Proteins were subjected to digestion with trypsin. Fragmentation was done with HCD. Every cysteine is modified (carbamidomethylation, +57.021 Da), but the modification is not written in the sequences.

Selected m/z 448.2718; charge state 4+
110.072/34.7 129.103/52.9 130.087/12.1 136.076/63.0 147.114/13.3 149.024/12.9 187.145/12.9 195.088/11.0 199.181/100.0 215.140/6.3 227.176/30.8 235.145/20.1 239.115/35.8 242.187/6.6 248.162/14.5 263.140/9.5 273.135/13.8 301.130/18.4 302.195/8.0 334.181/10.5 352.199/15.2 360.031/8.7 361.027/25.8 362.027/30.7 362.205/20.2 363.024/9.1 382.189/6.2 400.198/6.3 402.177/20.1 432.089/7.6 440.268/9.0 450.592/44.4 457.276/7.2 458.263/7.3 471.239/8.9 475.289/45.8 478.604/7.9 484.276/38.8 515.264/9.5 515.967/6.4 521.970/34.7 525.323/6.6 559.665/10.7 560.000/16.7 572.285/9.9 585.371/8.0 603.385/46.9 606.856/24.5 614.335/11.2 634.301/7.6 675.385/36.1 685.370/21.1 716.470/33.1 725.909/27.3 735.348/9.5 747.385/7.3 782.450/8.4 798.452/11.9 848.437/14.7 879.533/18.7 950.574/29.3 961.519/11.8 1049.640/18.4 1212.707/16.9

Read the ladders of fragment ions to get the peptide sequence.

The precursor's neutral mass is 1789.058 Da, given m/z 448.2718 and charge 4+.

y series, read from the C-terminus, beginning at water plus a proton (19.018):
y1 147.114: +128.096 = K
y2 248.162: +101.048 = T
y3 362.205: +114.043 = N
y4 475.289: +113.084 = L/I
y5 603.385: +128.096 = K
y6 716.470: +113.085 = L/I
y7 879.533: +163.063 = Y
y8 950.574: +71.041 = A
y9 1049.640: +99.066 = V
y10 1212.707: +163.067 = Y
How far from the last y ion to MH+? 577.36 = unidentified residues

These singly charged ions give only part of the sequence: {577.36}YVAYLKLNTK. Any L could be I.

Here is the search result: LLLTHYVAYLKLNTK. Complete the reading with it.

LLLTH weighs 577.359, for the gap of 577.36.
Peptide mass: 1789.050 Da (calculated).

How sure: 99%
Fragment matches:
* 199.18 = a2
* 136.08 = immonium Y
* 129.10 = y1-H2O
* 603.39 = y5
* 475.29 = y4
* 450.59 = y11^3
* 484.28 = y12^3
* 675.39 = y11^2
* 239.12 = int. TH
* 521.97 = y13^3
* 110.07 = immonium H
* 716.47 = y6
* 227.18 = b2
* 950.57 = y8
* 725.91 = y12^2
* 606.86 = y10^2
* 362.21 = y3
* 235.15 = int. YV-CO
* 402.18 = int. THY
* 879.53 = y7
* 301.13 = int. HY
* 1049.64 = y9
* 1212.71 = y10
* 560.00 = y14^3 isotope
* 352.20 = int. LTH
* 248.16 = y2
* 273.14 = int. HY-CO
* 147.11 = y1
* 187.15 = int. LT-CO
* 130.09 = y1-NH3
* 559.67 = y14^3
* 515.26 = int. LTHY
* 263.14 = int. YV
* 440.27 = y7^2
* 471.24 = int. HYVA
* 782.45 = y13^2
* 302.20 = y5^2
* 585.37 = y5-H2O
* 458.26 = y4-NH3
* 457.28 = y4-H2O
* 525.32 = y9^2
* 242.19 = int. LK
* 215.14 = int. LT
* 400.20 = int. HYV